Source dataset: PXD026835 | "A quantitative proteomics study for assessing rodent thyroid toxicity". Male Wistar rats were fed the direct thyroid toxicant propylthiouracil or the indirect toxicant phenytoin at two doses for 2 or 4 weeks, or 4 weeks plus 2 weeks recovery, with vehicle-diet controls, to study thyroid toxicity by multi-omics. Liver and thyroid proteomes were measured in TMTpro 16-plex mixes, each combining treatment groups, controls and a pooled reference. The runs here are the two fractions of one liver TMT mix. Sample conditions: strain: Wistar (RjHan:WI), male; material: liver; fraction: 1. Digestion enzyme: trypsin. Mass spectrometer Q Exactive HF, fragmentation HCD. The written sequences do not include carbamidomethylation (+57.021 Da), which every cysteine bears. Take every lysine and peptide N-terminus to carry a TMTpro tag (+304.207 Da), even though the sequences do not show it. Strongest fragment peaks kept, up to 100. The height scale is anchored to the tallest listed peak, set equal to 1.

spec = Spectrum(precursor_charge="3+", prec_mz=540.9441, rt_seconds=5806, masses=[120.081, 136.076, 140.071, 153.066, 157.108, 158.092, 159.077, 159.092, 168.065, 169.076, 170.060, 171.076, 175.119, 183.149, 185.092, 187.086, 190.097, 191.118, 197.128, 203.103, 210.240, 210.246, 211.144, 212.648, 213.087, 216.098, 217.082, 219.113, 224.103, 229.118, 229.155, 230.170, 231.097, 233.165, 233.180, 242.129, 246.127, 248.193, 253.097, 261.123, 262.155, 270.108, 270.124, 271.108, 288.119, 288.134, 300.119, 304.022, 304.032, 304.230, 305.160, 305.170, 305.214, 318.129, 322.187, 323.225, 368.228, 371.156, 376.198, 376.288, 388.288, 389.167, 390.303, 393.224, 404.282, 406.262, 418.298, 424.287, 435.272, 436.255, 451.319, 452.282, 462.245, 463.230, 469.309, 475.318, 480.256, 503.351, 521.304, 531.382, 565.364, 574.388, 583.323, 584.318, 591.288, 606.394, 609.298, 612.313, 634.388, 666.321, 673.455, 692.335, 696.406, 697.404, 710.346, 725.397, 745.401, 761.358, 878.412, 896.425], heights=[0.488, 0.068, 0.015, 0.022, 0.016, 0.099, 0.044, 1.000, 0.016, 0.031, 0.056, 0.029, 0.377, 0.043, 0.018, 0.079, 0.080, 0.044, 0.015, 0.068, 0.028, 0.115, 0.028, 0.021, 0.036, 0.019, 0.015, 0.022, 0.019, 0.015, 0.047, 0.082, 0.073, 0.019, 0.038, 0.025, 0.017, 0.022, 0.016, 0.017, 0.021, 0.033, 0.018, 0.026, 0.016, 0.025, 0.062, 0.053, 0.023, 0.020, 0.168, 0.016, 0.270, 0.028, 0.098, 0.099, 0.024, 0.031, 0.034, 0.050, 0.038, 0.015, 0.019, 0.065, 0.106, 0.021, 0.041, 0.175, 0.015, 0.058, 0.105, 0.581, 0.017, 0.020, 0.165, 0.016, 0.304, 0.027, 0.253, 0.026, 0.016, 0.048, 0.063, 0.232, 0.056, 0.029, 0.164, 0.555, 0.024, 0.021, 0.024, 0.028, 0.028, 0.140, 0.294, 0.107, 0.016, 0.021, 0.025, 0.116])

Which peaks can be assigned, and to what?
175.119  y1
322.187  y2
393.224  y3
480.256  y4
609.298  y5
710.346  y6
896.425  y7
452.282  b1
612.313  b2
725.397  b3
157.108  y1-H2O
158.092  y1-NH3
305.160  y2-NH3
376.198  y3-NH3
462.245  y4-H2O
463.230  y4-NH3
591.288  y5-H2O
692.335  y6-H2O
878.412  y7-H2O
424.287  a1
584.318  a2
697.404  a3
159.077  internal-SA
191.118  internal-AF-CO
203.103  internal-TE-CO
213.087  internal-TE-H2O
217.082  internal-ES
219.113  internal-AF
231.097  internal-TE
270.108  internal-ESA-H2O
270.124  internal-WT-H2O
288.119  internal-ESA
288.134  internal-WT
300.119  internal-TES-H2O
318.129  internal-TES
389.167  internal-TESA
120.081  imm. F
159.092  imm. W
305.214  cleaved tag

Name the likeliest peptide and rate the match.
* FCIWTESAFR (prob. 0.99)

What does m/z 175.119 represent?
The signal at m/z 175.119 is annotated y1: the last residue (R), charge 1+.

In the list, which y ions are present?
y1, y2, y3, y4, y5, y6 and y7.